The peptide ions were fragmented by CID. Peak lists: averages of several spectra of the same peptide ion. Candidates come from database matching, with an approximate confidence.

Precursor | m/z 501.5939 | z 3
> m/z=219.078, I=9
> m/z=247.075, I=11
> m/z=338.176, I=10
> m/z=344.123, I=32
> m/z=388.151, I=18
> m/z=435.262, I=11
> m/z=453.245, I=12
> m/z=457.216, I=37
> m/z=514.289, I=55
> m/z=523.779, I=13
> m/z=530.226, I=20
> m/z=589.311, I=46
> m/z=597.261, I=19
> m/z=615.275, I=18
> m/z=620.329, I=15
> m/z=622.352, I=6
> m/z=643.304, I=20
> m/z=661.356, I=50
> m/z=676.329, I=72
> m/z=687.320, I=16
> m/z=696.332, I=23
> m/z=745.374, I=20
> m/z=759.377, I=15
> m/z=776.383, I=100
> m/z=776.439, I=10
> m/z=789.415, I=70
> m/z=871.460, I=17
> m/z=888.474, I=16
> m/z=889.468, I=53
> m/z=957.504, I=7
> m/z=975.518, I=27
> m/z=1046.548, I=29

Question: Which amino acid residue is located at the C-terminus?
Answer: Lysine (K)

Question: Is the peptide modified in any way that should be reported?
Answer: No, there is none to report.

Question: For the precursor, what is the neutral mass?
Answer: That works out to 1501.760 Da: (m/z − 1.00728) × 3.

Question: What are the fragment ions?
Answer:
- internal DM-CO, 219.078
- internal DM, 247.075
- internal LSH, 338.176
- b(3), 344.123
- internal SHY, 388.151
- b(4), 457.216
- y(10)(2+), 523.779
- y(5), 589.311
- b(6)-H2O, 597.261
- b(6), 615.275
- b(12)(2+), 643.304
- y(6), 676.329
- b(7)-H2O, 696.332
- y(7), 789.415
- y(8)-NH3, 871.460
- y(8), 888.474
- y(9)-H2O, 957.504
- y(9), 975.518
- y(10), 1046.548

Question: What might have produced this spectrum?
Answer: PDMLASVLSHYAAK
Posterior probability: 99%

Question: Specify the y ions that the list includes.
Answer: y5, y6, y7, y8, y9 and y10.